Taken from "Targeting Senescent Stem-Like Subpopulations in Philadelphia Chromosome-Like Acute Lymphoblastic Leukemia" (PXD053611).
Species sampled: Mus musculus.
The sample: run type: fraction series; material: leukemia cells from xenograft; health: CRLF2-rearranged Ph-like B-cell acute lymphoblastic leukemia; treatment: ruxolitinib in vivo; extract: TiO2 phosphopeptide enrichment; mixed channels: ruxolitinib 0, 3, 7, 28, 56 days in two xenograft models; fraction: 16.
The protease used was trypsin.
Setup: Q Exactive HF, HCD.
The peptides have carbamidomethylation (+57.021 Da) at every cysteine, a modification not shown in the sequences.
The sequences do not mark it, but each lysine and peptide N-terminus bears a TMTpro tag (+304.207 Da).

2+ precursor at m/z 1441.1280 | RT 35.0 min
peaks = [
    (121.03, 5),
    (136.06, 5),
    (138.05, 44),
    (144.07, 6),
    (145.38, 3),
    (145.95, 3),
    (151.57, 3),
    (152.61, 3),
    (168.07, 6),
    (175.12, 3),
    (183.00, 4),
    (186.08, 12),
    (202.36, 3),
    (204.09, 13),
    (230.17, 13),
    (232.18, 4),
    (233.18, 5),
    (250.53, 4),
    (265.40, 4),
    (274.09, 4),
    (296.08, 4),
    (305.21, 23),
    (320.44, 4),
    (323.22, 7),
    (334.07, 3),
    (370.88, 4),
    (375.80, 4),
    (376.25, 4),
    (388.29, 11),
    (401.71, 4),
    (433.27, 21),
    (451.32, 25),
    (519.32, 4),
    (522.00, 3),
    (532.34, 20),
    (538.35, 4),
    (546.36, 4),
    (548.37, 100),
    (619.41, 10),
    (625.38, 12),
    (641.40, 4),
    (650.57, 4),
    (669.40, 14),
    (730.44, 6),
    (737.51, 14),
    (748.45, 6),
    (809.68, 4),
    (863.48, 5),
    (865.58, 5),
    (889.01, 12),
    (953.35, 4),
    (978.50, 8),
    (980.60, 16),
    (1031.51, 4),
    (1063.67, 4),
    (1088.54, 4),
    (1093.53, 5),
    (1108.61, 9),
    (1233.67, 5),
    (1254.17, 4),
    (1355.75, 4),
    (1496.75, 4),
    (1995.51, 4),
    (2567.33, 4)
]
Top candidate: KQES(ph)S(ph)DDDDDDDEAPK
Probability correct: 99%
Other possibilities: none
Modified residues: phosphorylation on S4 and phosphorylation on S5 | Calculated monoisotopic mass: 2880.2409 Da | Precursor error: +0.2 ppm | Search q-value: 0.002 | Protein match: Chromodomain-helicase-DNA-binding protein 2 (Chd2, E9PZM4) | Residues: 204-219 | Species: Mus musculus
Peak labels: y2+ at 548.37, y1+ at 451.32, whole tag at 305.21, b1+ at 737.51, y3+ at 619.41, y6+ at 978.50, y4-H2O+ at 730.44, y4+ at 748.45, y5+ at 863.48, b2+ at 865.58, y7+ at 1093.53